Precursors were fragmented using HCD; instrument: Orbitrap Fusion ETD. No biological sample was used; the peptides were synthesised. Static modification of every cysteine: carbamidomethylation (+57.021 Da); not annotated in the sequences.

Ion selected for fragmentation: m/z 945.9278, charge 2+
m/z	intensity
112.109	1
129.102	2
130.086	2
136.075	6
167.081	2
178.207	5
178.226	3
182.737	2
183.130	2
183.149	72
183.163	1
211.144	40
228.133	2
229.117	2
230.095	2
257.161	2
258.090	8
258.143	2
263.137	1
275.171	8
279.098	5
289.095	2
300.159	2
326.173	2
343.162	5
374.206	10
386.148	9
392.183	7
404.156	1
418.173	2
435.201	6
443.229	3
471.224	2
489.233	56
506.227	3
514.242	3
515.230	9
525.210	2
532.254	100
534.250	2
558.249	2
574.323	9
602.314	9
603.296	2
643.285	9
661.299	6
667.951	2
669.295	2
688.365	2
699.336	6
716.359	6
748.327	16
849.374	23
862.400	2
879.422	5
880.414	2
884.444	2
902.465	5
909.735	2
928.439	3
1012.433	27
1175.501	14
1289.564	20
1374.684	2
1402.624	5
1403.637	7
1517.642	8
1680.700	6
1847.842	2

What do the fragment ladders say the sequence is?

Precursor m/z 945.9278, charge 2+, neutral mass 1889.841 Da.

y-ion ladder, read starting at the C-terminus, from H2O plus a proton (19.018):
y2 275.171: +256.153 = a gap that could be K + Q
y3 435.201: +160.030 = C(+57.02)
y4 532.254: +97.053 = P
y5 661.299: +129.045 = E
y6 748.327: +87.028 = S
y7 849.374: +101.047 = T
y8 1012.433: +163.059 = Y
y9 1175.501: +163.068 = Y
y11 1402.624: +227.123 = a gap that could be A + R, or L/I + N, or Q + V
y12 1517.642: +115.018 = D
y13 1680.700: +163.058 = Y
Spacing between the final y ion and MH+: 210.15 = a gap that could be L/I + P

Here is the b series, read from the N-terminus and starting from a proton (1.007):
b2 211.144: +210.137 = a gap that could be L/I + P
b3 374.206: +163.062 = Y
b4 489.233: +115.027 = D
b5 602.314: +113.081 = L/I
b6 716.359: +114.045 = N
b7 879.422: +163.063 = Y

Together the steps give {210.137}YDLNYYTSEPC{256.153}, with each open stretch written as its mass. Each L may be isoleucine.

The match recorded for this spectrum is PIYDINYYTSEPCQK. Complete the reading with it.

Gap 210.137 -> PI (210.137)
Gap 256.153 -> QK (256.154)
Calculated mass 1889.851 Da; observed 1889.841 Da.

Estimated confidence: fairly confident
Interpreted peaks: 129.10 [y1-H2O], 130.09 [y1-NH3], 136.08 [Y immonium], 183.15 [a2], 211.14 [b2], 228.13 [internal IN], 229.12 [internal DI], 230.10 [internal PC-CO], 257.16 [y2-H2O], 258.09 [internal PC], 258.14 [y2-NH3], 275.17 [y2], 279.10 [internal YD], 289.10 [internal CQ], 343.16 [internal DIN], 374.21 [b3], 386.15 [internal PCQ], 392.18 [internal IYD], 418.17 [y3-NH3], 435.20 [y3], 471.22 [b4-H2O], 489.23 [b4], 506.23 [internal YDIN], 514.24 [y4-H2O], 515.23 [y4-NH3], 532.25 [y4], 574.32 [a5], 602.31 [b5], 643.29 [y5-H2O], 661.30 [y5], 688.37 [a6], 699.34 [b6-NH3], 716.36 [b6], 748.33 [y6], 849.37 [y7], 862.40 [b7-NH3], 879.42 [b7], 880.41 [b7 13C], 1012.43 [y8], 1175.50 [y9], 1402.62 [y11], 1403.64 [y11 13C], 1517.64 [y12], 1680.70 [y13]